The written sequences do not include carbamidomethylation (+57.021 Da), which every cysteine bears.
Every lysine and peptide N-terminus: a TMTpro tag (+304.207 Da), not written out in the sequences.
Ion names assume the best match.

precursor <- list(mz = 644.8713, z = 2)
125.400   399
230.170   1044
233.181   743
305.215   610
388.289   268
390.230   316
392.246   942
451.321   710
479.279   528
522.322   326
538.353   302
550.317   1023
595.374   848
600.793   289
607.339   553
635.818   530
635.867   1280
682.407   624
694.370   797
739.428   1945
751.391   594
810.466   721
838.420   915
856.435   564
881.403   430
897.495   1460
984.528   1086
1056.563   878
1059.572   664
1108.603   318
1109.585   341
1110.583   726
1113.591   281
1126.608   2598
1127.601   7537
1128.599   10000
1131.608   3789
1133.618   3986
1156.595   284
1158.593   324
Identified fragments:
m/z 451.321: y1 +K
m/z 538.353: y2 +S
m/z 595.374: y3 +G
m/z 682.407: y4 +S
m/z 739.428: y5 +G
m/z 810.466: y6 +A
m/z 897.495: y7 +S
m/z 392.246: b1 +S
m/z 479.279: b2 +S
m/z 550.317: b3 +A
m/z 607.339: b4 +G
m/z 694.370: b5 +S
m/z 751.391: b6 +G
m/z 838.420: b7 +S
m/z 522.322: a3
m/z 635.867: prec-H2O^2
m/z 305.215: whole tag
Best candidate: SSAGSGSK, high, 99%
Molecular formula: C41[13C]14H95N11[15N]4O19
Theoretical neutral mass: 1287.7280 Da
Error: +0.1 ppm
Backbone bonds with an ion: 7 of 7
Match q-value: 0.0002
From protein: Zinc finger SWIM domain-containing protein 8 (Zswim8, Q3UHH1)
Order taken from the database: none

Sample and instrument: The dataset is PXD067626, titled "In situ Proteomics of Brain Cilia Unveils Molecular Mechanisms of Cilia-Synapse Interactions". Sample: Mus musculus. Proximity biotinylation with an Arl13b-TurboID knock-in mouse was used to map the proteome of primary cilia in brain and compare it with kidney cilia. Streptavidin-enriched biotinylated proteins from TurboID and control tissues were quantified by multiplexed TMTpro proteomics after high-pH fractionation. Recorded for this sample: extract: streptavidin-enriched biotinylated proteins; fraction: fraction 6. Digestion of the proteins employed trypsin. Tandem mass spectra were obtained by HCD.